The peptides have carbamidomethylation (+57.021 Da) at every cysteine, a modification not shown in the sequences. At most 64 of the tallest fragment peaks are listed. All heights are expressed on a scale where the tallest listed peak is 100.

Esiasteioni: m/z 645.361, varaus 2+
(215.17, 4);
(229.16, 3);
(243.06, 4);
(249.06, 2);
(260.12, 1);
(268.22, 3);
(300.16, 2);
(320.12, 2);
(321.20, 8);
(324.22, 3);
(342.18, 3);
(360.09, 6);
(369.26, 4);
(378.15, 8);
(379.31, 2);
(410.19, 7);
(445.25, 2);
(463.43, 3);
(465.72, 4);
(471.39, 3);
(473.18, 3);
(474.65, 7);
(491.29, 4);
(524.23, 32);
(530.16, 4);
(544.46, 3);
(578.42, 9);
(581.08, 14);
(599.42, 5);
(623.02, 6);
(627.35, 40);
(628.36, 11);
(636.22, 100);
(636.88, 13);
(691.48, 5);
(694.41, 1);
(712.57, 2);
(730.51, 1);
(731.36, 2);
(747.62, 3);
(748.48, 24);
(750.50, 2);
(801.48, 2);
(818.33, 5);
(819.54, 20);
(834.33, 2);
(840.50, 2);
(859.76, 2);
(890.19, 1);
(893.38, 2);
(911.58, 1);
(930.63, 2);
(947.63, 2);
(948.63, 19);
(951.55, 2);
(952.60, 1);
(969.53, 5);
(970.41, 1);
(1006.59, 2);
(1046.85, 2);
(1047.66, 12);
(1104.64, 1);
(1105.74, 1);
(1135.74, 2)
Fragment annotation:
ion	m/z
a2	215.17
b2	243.06
y2	321.20
b3-H2O	324.22
b3	342.18
b4	471.39
y9^2 or b5-H2O	524.23
y4	578.42
y10^2	581.08
b6	599.42
p-H2O^2	636.22
y5	691.48
b7-H2O	694.41
y6	748.48
y7	819.54
b8	840.50
y8	948.63
b9-H2O	951.55
b9	969.53
b9 13C	970.41
y9	1047.66
Leading candidate: EIVEAGLQEK[Label:13C(6)15N(2)]R[Label:13C(6)15N(4)]
Estimated probability: 99%
Modified residues: a heavy SILAC label on K10 and a heavy SILAC label on R11 | Explained intensity: 61% | Precursor neutral mass: 1288.707 Da

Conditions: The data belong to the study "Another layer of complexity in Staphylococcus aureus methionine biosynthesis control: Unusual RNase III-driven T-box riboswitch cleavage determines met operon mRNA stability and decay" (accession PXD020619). Sample origin: Staphylococcus aureus subsp. aureus str. Newman. The sample: strain: Newman; material: cells; medium: chemically defined medium without methionine; treatment: methionine addition after methionine deprivation; dose: 10 mM methionine. Peptides were generated by digestion with trypsin. Fragment tolerance: 0.5 m/z.